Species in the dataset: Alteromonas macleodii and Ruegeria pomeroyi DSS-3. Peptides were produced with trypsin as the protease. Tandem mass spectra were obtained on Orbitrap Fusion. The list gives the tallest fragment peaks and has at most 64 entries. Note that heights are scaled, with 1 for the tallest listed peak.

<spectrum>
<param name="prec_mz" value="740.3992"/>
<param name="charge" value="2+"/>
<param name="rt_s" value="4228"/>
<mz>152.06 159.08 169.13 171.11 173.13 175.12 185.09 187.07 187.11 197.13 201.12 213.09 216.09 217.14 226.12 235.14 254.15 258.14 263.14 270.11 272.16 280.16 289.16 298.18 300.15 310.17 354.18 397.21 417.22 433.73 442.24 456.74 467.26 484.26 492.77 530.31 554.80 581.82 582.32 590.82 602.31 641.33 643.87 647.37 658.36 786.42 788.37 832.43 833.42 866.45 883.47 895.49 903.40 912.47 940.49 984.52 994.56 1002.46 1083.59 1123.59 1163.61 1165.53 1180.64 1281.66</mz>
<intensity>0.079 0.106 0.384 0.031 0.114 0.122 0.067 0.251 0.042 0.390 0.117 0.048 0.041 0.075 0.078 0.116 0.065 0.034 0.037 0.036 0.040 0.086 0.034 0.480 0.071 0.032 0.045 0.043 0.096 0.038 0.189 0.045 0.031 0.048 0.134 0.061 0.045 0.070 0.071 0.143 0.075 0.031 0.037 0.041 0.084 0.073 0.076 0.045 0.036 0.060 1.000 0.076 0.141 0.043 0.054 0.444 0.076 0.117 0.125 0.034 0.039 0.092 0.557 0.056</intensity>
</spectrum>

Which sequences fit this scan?
1) DALPVTPQQIQNR, almost certain

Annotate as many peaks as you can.
159.08 (a2), 169.13 (int(PV-CO)), 173.13 (int(VT-CO)), 175.12 (y1), 187.07 (b2), 197.13 (int(PV)), 201.12 (int(VT)), 226.12 (int(PQ)), 272.16 (a3), 280.16 (int(PVT-H2O)), 289.16 (y2), 298.18 (int(PVT)), 300.15 (b3), 354.18 (int(PQQ)), 397.21 (b4), 417.22 (y3), 433.73 (y7-NH3²⁺), 442.24 (y7²⁺), 467.26 (int(PQQI)), 484.26 (y8-NH3²⁺), 492.77 (y8²⁺), 530.31 (y4), 581.82 (y10-H2O²⁺), 582.32 (y10-NH3²⁺), 590.82 (y10²⁺), 641.33 (y5-NH3), 647.37 (y11²⁺), 658.36 (y5), 786.42 (y6), 866.45 (y7-NH3), 883.47 (y7), 984.52 (y8), 1083.59 (y9), 1163.61 (y10-NH3), 1180.64 (y10)

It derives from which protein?
Phospholipase, patatin-like family (SPO2064, Q5LRR1, Ruegeria pomeroyi), residues 232 to 244.

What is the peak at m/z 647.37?
The peak at m/z 647.37 is assigned to y11²⁺, which represents the last 11 residues (LPVTPQQIQNR), charge 2+.